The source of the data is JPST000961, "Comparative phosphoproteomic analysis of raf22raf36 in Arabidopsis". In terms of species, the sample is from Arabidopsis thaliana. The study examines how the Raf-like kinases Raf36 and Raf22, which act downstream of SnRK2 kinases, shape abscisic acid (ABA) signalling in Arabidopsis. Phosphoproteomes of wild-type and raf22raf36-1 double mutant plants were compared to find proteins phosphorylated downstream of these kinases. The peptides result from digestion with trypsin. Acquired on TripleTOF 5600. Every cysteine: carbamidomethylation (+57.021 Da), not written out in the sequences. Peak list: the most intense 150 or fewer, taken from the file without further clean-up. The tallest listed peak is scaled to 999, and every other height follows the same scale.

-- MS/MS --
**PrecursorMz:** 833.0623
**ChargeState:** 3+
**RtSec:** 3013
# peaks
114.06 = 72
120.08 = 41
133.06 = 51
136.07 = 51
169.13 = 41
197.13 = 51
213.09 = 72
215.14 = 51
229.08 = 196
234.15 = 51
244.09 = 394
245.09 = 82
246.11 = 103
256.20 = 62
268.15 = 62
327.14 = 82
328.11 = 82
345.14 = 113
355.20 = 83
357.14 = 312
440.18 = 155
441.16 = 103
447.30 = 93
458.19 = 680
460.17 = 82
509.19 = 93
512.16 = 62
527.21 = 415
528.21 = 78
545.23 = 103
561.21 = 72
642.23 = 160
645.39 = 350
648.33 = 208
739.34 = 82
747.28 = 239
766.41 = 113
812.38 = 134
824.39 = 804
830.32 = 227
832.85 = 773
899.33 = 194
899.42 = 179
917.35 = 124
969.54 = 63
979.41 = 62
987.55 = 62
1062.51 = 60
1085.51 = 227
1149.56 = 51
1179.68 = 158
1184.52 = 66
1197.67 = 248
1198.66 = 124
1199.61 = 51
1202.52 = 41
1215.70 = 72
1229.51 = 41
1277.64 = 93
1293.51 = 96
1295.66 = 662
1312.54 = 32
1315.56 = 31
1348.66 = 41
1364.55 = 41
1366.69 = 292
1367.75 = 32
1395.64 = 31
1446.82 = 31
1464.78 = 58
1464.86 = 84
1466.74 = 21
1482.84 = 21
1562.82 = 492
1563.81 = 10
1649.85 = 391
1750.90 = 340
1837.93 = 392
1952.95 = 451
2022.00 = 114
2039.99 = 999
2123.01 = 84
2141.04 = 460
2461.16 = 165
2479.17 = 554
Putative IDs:
- (ac)-ADQTSDSTSPVAPLSVSS(ph)PTATKK (fairly high)
- (ac)-ADQTSDSTSPVAPLSVS(ph)SPTATKK (very low)
The doubt is over which residue is modified.
Molecular formula: C101H170N27O44P
Share of listed intensity explained: 67%
Backbone bonds with an ion: 16 of 23
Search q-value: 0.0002
Neutral mass: 2496.165 Da
Annotation (best match):
447.30	y4
645.39	y6
812.38	y7
899.42	y8
1085.51	y10
1295.66	y12
648.33	y12^2
1366.69	y13
1562.82	y15
1649.85	y16
1750.90	y17
1837.93	y18
1952.95	y19
2039.99	y20
2141.04	y21
114.06	b1
229.08	b2
357.14	b3
458.19	b4
545.23	b5
747.28	b7
1202.52	b12
987.55	y10-H3PO4
1197.67	y12-H3PO4
1277.64	y12-H2O
1464.86	y15-H3PO4
2022.00	y20-H2O
2123.01	y21-H2O
1062.51	y21-NH3^2
440.18	b4-H2O
441.16	b4-NH3
527.21	b5-H2O
642.23	b6-H2O
830.32	b8-H2O
917.35	b9-H2O
1184.52	b12-H2O
1395.64	b14-NH3
169.13	int. PV-CO
197.13	int. PV
244.09	int. DQ
345.14	int. DQT
528.21	b5-H2O M+1
1563.81	y15 M+1